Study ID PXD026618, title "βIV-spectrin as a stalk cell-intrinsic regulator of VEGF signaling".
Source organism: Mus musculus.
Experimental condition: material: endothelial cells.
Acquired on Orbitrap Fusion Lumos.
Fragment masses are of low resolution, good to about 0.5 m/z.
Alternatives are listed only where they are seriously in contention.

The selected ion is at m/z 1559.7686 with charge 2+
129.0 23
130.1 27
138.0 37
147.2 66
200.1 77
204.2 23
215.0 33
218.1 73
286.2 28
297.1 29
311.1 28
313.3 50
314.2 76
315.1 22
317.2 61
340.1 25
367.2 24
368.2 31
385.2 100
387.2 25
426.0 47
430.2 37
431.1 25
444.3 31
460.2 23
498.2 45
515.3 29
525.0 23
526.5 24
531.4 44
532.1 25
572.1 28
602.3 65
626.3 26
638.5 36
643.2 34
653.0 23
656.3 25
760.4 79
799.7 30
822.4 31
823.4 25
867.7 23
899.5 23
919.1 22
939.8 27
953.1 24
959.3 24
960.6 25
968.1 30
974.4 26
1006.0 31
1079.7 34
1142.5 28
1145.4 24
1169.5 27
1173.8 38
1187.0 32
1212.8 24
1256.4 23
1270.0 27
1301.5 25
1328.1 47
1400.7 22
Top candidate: not identified
Neutral mass: 3117.523 Da